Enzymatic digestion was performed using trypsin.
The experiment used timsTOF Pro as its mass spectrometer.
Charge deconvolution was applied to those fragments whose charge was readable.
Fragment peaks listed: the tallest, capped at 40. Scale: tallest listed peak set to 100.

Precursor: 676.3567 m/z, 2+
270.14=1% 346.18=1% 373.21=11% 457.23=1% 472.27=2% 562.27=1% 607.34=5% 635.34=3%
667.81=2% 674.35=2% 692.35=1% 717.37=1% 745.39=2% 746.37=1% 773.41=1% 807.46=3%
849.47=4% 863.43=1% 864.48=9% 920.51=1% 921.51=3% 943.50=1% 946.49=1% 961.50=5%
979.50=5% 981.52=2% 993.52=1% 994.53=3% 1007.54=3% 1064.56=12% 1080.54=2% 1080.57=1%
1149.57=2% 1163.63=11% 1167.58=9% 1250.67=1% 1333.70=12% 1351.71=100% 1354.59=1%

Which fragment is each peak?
{"y3 +PEK": 373.21, "y4 +V": 472.27, "y5 +Y": 635.34, "y6 +K[hydroxyisobutyryl]": 849.47, "y7 +A": 920.51, "y8 +S": 1007.54, "y9 +G": 1064.56, "y10 +V": 1163.63, "y11 +S": 1250.67, "b7": 717.37, "b9 +YV": 979.50, "b3-H2O": 270.14, "b9-H2O": 961.50, "parent": 1351.71}

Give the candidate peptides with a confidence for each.
TSVGSAK[hydroxyisobutyryl]YVPEK (0.90)

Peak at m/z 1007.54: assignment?
m/z 1007.54 is identified as y8, representing the last 8 residues (SAKYVPEK), charge 1+.

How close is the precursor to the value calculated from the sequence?
m/z calculated: 676.3588. Resulting error: -3.1 ppm.